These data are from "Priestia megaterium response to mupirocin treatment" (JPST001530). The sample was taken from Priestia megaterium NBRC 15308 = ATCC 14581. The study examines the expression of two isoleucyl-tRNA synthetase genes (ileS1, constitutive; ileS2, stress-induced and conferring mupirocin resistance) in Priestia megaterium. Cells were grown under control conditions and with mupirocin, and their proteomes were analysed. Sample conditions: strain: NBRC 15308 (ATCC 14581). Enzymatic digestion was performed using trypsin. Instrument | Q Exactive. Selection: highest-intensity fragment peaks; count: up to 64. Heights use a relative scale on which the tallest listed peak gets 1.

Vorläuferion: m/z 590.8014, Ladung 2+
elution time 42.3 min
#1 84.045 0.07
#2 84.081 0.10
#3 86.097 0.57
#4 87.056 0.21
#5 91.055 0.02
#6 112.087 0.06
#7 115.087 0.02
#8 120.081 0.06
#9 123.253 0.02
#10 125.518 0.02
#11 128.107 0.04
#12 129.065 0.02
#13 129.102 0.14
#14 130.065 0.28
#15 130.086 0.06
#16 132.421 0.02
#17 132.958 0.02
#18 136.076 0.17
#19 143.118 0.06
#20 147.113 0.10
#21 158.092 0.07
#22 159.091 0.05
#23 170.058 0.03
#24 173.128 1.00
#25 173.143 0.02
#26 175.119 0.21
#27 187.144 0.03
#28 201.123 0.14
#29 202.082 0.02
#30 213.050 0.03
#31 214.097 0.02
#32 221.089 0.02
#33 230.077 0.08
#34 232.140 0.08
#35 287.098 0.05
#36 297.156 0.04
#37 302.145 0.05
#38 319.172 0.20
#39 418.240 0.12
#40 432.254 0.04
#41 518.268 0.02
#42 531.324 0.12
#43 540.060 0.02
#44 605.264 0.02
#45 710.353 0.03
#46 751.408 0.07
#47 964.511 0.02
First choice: SLNDGYLVGSR (very high)
Modifications: none
Calculated monoisotopic mass: 1179.5884 Da
Precursor error: -0.1 ppm
Backbone bonds with an ion: 6 of 10
Taxon: Priestia megaterium
Measured neutral mass: 1179.588 Da
Order not shown by the fragments: S1-L2, N3-D4, G5-Y6, G9-S10
Explained peaks:
86.097: Imm-L/I
87.056: Imm-N
112.087: Imm-R-17
136.076: Imm-Y
158.092: y1-17
173.128: a2
175.119: y1
201.123: b2
202.082: internal ND-28
230.077: internal ND
287.098: internal NDG
297.156: b3-18
302.145: y3-17
319.172: y3
418.240: y4
531.324: y5
751.408: y7